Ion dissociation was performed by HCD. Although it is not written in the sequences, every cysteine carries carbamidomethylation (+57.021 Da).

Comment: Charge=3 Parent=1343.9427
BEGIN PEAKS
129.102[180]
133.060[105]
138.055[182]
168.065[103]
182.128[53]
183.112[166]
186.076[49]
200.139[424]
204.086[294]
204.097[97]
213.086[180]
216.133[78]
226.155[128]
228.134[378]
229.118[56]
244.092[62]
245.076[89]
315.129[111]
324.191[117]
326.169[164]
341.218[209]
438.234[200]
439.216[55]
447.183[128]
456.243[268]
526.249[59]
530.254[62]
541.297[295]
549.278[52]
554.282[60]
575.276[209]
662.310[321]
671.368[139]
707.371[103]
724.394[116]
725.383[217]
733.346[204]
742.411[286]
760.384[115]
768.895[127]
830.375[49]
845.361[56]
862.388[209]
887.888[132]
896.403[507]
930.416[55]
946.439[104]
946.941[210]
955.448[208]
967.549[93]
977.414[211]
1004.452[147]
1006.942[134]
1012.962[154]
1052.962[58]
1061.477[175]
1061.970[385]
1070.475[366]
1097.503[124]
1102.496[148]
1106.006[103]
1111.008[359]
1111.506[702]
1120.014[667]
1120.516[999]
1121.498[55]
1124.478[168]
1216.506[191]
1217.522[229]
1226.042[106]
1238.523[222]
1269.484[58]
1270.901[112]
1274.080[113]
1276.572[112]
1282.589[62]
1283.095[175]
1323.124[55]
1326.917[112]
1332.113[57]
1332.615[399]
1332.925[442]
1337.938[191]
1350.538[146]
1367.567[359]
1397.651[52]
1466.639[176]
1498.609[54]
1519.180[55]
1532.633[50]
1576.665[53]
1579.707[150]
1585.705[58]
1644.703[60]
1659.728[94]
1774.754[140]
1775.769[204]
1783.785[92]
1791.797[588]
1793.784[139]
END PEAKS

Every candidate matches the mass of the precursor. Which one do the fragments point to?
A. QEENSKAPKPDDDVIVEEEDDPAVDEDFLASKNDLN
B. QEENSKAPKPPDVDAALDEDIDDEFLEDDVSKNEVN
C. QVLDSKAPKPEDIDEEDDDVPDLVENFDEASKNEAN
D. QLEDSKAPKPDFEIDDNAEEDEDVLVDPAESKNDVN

C, that is, QVLDSKAPKPEDIDEEDDDVPDLVENFDEASKNEAN. b and y ions that find a matching peak: 1 for A, 1 for B, 30 for C and 2 for D.

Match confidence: 99%
Peak labels:
133.060: y1
200.139: a2
204.097: y2
213.086: internal-PD
216.133: internal-SK
226.155: internal-PK
228.134: b2
229.118: internal-LD
244.092: internal-EN
245.076: internal-ED
315.129: y3-18
324.191: b3-17
326.169: internal-PDL
341.218: b3
438.234: b4-18
439.216: b4-17
447.183: y4
456.243: b4
526.249: b5-17
554.282: internal-PDLVE
575.276: y5
662.310: y6
671.368: b6
724.394: b7-18
725.383: b7-17
733.346: y7
742.411: b7
760.384: b14-17(2+)
768.895: b14(2+)
845.361: y8-17
862.388: y8
887.888: y16-17(2+)
896.403: y16(2+)
946.439: b17-18(2+)
946.941: b17-17(2+)
955.448: b17(2+)
967.549: b9
977.414: y9
1004.452: b18-17(2+)
1012.962: b18(2+)
1061.477: b19-18(2+)
1061.970: b19-17(2+)
1070.475: b19(2+)
1111.008: b20-18(2+)
1111.506: b20-17(2+)
1120.014: b20(2+)
1120.516: b20(2+) M+1
1124.478: y10
1217.522: b22-17(2+)
1226.042: b22(2+)
1238.523: y11
1274.080: b23-17(2+)
1282.589: b23(2+)
1283.095: b23(2+) M+1
1323.124: b24-18(2+)
1332.113: b24(2+)
1337.938: precursor-18(3+)
1350.538: y12-17
1367.567: y12
1466.639: y13
1579.707: y14
1644.703: y29(2+)
1774.754: y16-17
1775.769: y16-17 M+1
1783.785: b32-17(2+)
1791.797: y16